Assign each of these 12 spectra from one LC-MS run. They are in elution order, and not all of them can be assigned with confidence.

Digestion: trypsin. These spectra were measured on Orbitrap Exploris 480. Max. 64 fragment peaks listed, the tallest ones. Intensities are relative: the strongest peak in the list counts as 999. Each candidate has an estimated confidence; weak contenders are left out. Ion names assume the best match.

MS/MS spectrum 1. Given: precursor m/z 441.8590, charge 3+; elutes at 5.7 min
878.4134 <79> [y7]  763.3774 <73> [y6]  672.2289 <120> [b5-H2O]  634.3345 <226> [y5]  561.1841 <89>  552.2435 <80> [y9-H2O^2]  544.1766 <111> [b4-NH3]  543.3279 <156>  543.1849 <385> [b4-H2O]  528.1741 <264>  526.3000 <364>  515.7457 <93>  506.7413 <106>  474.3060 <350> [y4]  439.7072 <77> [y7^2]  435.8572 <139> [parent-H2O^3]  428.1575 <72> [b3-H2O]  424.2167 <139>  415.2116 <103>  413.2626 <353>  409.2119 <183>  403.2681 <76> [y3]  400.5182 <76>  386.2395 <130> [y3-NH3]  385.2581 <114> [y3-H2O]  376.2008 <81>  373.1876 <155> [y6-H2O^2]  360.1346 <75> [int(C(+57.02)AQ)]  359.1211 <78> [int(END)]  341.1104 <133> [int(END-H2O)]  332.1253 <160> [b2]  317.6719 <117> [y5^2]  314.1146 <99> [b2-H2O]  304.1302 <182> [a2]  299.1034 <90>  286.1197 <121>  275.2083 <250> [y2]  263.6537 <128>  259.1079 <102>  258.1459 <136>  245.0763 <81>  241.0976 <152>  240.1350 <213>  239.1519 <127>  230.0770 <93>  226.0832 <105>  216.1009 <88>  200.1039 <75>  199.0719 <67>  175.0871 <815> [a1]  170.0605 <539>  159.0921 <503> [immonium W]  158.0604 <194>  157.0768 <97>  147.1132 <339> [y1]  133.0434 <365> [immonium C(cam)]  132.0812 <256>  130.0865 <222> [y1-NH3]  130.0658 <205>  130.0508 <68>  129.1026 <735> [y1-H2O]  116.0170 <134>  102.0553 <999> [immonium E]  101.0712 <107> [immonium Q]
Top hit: W(+15.99)ENDEC(+57.02)AQKK (prob. 40%) or EW(+15.99)NDEC(+57.02)AQKK (prob. 10%)
The order of two neighbouring residues is in doubt.
Precursor neutral mass: 1322.555 Da

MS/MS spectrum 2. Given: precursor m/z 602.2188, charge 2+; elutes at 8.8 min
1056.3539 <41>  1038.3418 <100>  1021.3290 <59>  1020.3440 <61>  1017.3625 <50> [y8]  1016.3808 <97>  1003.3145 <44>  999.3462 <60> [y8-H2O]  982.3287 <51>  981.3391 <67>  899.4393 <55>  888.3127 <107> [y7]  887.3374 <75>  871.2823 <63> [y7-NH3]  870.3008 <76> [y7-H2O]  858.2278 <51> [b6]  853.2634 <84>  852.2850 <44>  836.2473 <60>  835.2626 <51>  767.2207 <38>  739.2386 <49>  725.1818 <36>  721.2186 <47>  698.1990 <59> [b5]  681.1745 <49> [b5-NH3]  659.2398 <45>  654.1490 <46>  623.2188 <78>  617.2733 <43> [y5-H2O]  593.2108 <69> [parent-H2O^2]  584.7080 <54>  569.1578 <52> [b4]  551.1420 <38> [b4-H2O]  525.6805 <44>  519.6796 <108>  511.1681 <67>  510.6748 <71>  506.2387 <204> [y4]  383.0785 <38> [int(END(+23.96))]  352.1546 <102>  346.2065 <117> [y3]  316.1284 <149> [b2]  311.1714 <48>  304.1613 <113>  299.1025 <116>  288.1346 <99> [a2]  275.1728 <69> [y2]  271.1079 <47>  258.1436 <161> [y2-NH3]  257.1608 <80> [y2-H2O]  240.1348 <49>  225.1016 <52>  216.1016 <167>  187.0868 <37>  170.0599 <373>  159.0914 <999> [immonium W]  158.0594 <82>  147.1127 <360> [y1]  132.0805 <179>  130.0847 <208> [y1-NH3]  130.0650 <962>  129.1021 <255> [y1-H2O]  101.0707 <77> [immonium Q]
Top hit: WENDEC(+57.02)AQK with an aluminium ion in place of three protons (+23.958 Da); the site is not settled (prob. 90%)
Precursor neutral mass: 1202.423 Da

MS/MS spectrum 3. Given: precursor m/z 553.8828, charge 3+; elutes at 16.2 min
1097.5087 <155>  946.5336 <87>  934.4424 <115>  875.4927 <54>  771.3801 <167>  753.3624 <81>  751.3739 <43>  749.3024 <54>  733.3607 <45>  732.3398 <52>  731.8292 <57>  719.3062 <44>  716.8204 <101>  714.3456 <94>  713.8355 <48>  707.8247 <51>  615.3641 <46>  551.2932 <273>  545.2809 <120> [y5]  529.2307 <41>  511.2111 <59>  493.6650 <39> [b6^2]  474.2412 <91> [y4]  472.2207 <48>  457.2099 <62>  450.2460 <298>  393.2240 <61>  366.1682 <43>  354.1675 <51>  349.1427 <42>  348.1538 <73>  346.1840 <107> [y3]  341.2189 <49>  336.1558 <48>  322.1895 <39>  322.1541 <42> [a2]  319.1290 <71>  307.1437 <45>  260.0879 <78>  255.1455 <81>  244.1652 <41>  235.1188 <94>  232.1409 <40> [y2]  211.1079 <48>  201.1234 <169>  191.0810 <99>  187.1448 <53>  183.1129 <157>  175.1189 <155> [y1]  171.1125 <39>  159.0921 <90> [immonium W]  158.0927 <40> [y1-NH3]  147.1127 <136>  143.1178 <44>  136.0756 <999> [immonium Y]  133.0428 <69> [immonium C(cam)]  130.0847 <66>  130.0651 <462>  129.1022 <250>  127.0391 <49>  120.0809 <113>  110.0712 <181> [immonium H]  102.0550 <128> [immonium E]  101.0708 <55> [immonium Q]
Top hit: YWC(+57.02)HWEEAQNGR plus an aluminium ion in place of three protons (+23.958 Da), site not determined (prob. 75%)
Precursor neutral mass: 1658.627 Da

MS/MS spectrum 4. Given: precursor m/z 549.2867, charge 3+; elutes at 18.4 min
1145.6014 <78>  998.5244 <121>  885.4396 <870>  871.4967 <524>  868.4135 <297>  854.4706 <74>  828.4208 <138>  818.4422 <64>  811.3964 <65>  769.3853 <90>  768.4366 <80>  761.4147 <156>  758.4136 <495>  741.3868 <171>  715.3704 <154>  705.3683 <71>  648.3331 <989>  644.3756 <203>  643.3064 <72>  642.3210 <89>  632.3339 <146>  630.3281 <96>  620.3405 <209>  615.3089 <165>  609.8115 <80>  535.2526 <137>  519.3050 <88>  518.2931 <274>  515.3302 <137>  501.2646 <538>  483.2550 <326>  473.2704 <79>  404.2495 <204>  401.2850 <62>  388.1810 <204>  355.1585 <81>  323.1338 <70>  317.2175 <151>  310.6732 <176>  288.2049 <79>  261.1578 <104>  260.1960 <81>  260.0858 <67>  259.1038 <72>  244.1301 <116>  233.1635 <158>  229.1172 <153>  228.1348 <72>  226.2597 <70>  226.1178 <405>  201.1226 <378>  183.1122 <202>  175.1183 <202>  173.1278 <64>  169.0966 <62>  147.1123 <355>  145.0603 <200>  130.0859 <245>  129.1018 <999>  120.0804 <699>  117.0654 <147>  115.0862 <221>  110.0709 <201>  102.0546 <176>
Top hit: unassigned
Precursor neutral mass: 1644.838 Da

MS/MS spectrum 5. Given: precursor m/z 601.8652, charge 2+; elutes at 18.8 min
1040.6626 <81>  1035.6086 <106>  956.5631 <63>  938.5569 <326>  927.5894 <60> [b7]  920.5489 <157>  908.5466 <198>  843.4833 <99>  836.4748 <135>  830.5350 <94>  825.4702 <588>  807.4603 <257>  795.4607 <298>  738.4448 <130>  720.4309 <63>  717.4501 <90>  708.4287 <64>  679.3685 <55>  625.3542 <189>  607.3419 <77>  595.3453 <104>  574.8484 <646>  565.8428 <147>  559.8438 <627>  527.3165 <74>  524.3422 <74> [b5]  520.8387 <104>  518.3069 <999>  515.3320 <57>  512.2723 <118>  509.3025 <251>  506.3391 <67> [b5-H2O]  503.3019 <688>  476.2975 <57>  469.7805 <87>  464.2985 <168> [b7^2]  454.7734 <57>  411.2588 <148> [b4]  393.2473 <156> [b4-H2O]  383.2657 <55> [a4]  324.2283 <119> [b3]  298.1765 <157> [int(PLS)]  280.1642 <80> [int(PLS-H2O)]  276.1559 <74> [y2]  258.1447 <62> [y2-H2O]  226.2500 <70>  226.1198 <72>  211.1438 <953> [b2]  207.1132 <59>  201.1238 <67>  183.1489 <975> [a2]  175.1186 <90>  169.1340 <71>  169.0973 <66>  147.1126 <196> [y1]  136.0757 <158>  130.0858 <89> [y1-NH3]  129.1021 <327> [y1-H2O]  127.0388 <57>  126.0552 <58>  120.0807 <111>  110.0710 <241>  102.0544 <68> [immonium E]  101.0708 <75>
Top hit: LPLSILK(+162.05)EK (prob. 85%)
Theoretical neutral mass: 1201.7170 Da
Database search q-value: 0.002
Precursor neutral mass: 1201.716 Da

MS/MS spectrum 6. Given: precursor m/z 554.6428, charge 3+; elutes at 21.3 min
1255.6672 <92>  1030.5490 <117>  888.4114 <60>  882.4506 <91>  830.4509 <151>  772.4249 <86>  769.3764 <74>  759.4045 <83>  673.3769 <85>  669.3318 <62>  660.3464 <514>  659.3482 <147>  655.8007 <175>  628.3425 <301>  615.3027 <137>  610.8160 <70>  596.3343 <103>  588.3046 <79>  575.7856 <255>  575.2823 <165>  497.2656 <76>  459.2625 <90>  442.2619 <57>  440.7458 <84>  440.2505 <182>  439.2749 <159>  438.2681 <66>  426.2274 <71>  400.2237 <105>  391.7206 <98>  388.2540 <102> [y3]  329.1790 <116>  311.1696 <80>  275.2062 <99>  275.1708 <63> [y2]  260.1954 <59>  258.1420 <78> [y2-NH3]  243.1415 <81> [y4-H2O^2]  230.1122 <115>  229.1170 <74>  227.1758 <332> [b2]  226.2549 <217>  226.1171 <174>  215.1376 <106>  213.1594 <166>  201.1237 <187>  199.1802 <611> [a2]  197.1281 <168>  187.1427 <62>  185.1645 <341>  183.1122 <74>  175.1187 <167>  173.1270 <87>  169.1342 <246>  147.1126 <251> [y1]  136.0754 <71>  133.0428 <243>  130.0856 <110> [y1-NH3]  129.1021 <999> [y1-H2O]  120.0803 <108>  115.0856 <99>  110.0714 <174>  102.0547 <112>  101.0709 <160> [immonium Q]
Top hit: LIVTQTM(+15.99)K(+58.01)GLDIQK (prob. 35%)
Precursor neutral mass: 1660.907 Da

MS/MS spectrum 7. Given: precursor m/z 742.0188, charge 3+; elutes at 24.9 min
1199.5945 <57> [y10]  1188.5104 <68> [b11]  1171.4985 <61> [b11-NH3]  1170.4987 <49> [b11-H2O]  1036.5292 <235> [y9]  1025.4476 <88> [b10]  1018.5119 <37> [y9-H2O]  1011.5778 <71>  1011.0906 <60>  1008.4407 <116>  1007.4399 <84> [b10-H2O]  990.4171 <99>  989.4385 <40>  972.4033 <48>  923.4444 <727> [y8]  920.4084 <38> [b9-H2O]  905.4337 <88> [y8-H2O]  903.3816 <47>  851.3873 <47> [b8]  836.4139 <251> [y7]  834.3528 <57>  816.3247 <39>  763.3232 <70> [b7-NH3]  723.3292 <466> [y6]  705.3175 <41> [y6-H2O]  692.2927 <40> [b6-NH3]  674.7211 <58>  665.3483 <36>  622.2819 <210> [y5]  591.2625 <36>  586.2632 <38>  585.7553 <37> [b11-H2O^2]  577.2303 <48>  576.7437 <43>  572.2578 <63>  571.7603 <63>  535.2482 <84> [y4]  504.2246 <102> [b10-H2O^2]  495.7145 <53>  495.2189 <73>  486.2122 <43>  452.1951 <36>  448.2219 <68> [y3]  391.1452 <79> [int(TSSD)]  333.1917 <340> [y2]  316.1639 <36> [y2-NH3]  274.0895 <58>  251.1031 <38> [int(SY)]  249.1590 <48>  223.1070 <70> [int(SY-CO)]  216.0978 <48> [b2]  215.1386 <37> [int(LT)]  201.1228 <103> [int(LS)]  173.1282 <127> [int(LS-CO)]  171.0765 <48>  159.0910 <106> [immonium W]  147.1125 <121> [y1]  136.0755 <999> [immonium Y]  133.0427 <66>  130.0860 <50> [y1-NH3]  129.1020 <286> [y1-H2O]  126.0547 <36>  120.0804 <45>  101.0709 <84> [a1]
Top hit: QSN(+0.98)SKYAASSYLSLTSSDWK (prob. 95%)
Theoretical neutral mass: 2223.0332 Da
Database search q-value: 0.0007
Precursor neutral mass: 2223.035 Da

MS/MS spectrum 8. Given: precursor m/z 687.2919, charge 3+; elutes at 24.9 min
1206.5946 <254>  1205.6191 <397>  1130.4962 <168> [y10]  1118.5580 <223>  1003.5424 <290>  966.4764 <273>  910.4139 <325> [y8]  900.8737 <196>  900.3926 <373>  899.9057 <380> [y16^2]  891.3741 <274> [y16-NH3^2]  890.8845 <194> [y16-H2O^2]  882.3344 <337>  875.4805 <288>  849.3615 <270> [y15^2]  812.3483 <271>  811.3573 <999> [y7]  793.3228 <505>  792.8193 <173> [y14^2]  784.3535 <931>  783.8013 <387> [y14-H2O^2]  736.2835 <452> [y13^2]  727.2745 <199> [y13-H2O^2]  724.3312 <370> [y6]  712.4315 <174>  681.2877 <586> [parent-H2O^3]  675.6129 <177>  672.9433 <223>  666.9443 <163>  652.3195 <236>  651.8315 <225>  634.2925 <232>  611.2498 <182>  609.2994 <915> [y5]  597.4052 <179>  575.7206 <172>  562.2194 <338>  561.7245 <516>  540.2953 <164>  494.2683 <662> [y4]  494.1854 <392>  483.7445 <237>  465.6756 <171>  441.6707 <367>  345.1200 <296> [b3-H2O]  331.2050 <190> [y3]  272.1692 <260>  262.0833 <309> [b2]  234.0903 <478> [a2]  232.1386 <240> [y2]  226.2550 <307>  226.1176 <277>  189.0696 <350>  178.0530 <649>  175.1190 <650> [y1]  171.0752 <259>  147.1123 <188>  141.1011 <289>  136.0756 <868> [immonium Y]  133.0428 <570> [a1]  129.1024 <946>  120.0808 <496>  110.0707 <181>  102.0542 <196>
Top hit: C(+57.02)TTLISSEGYVSDDYVGR + a calcium ion in place of two protons (+37.947 Da) (site open) (prob. 90%)
Precursor neutral mass: 2058.854 Da

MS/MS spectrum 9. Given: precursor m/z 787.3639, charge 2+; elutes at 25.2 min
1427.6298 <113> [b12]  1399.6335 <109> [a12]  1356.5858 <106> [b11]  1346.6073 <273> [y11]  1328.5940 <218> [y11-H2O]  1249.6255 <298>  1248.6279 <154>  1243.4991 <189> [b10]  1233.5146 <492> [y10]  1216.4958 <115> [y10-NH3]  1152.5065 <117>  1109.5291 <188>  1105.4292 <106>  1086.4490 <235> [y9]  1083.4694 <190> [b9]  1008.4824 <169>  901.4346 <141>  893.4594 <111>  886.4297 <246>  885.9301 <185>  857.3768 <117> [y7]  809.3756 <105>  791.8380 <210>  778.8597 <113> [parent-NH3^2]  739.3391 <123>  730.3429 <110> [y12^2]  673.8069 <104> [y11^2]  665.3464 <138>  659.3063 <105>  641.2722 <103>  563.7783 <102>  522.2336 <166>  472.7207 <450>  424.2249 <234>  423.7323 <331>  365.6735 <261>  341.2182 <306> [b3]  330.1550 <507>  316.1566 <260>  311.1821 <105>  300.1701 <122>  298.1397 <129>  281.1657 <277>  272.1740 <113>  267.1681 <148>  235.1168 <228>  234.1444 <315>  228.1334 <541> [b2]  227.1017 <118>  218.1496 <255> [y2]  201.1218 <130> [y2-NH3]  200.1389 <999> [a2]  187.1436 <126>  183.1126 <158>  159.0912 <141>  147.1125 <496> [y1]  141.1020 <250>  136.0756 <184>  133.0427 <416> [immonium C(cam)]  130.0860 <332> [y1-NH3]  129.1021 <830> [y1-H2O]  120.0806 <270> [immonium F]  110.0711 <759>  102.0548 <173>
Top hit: NLLFNDNTEC(+57.02)LAK with a sodium ion in place of a proton (+21.982 Da) (unlocalised) (prob. 90%)
Precursor neutral mass: 1572.713 Da

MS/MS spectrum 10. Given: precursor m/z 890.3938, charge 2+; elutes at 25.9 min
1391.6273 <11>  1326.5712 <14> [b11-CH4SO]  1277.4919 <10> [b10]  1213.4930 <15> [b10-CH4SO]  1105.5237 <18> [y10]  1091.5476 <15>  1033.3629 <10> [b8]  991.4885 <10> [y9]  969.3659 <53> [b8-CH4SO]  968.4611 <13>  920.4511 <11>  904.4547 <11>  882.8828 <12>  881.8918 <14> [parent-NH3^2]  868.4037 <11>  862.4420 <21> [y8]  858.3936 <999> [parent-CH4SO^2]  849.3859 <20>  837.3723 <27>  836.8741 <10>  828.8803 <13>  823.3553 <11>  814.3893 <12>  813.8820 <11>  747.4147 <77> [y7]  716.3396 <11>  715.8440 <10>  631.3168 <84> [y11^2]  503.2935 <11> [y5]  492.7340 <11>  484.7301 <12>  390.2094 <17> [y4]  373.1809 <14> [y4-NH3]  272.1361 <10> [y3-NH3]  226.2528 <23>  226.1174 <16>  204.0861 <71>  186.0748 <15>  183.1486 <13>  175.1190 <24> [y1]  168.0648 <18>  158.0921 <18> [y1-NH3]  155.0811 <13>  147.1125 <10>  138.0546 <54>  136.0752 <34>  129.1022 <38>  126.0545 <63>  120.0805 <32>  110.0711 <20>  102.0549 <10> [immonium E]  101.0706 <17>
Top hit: C(+39.99)M(+15.99)LDRNEDMLITGGR (prob. 70%)
Precursor neutral mass: 1778.773 Da

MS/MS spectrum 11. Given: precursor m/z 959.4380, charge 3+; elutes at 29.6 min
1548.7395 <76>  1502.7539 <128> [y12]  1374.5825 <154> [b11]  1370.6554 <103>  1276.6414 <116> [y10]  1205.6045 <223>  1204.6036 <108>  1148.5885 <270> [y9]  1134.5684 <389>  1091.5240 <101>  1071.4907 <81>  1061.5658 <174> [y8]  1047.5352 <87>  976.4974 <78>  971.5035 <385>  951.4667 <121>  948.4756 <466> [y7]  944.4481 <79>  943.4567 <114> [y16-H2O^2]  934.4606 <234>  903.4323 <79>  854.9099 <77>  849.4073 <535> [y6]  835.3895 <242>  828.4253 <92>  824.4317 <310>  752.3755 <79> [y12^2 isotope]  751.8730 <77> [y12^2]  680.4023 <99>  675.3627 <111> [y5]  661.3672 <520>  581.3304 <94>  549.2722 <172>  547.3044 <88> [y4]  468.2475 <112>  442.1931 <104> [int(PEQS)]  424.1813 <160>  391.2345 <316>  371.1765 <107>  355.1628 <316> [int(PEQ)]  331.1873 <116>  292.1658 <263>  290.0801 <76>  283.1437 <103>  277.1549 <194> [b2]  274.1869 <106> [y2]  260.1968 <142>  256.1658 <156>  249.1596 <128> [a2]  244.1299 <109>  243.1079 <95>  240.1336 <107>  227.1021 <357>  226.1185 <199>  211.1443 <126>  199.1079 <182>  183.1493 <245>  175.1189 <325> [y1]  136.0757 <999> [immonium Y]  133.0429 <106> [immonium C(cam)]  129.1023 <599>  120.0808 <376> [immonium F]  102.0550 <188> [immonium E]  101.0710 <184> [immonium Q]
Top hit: YLLFC(+57.02)M(+15.99)ENSAEPEQSLVC(+71.04)QC(+57.02)LVR (prob. 90%)
Theoretical neutral mass: 2875.3013 Da
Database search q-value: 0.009
Precursor neutral mass: 2875.292 Da

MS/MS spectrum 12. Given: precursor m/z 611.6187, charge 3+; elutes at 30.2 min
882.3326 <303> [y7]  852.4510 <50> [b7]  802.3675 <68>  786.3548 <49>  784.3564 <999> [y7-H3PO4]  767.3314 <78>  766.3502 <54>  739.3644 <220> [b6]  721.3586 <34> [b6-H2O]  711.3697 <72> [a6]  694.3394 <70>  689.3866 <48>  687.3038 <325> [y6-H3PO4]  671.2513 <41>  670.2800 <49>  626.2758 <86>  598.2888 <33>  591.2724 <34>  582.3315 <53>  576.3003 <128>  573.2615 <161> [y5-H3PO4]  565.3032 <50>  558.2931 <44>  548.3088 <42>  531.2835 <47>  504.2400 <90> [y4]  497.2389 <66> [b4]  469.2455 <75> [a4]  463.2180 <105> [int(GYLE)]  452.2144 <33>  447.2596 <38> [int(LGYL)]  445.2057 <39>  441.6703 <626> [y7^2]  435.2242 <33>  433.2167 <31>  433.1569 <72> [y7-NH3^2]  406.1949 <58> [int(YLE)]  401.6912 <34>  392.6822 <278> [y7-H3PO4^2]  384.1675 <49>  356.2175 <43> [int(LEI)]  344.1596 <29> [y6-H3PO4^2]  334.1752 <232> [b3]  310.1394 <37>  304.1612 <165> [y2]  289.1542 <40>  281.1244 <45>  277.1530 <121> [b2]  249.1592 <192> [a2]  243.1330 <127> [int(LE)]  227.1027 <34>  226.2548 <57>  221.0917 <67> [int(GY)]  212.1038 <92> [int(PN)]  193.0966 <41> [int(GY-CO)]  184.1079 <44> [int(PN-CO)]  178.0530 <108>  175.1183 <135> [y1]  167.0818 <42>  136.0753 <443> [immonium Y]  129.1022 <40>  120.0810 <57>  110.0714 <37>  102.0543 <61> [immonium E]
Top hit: YLGYLEIVPNS(+79.97)AEER (prob. 98%)
Theoretical neutral mass: 1831.8393 Da
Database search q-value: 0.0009
Precursor neutral mass: 1831.834 Da